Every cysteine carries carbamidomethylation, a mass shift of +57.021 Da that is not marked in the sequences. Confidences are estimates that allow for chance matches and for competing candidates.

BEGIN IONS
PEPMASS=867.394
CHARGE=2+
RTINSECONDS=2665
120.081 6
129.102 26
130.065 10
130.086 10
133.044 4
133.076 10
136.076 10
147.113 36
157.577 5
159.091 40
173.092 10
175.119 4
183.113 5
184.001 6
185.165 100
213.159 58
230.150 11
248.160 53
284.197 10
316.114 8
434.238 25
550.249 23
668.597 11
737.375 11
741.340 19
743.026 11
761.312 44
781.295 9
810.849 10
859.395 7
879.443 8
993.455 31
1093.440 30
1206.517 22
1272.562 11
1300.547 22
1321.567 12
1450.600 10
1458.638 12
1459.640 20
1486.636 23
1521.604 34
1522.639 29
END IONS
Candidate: LVAEDLSQDCFWTK plus a sodium ion in place of a proton (+21.982 Da), site not determined
ID confidence: good, 90%
Source protein: Protein diaphanous homolog 1 (DIAPH1, O60610)
Residues: 787-800
Species: Homo sapiens
Fragment matches: imm(F) at 120.081 | y1-H2O at 129.102 | y1-NH3 at 130.086 | imm(C(cam)) at 133.044 | y1 at 147.113 | imm(W) at 159.091 | a2 at 185.165 | b2 at 213.159 | y2-H2O at 230.150 | y2 at 248.160 | b3 at 284.197 | int. AED at 316.114 | y3 at 434.238 | y5 at 741.340 | y12^2 at 761.312 | y13^2 at 810.849 | b9 at 993.455 | y8 at 1093.440 | y9 at 1206.517 | a11 at 1272.562 | b11 at 1300.547 | y10 at 1321.567 | y11 at 1450.600 | a12 at 1458.638 | a12 isotope at 1459.640 | b12 at 1486.636 | y12 at 1521.604

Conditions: Sample from Homo sapiens. Digestion was done with trypsin. The instrument in this experiment was Q Exactive; ions were fragmented by HCD.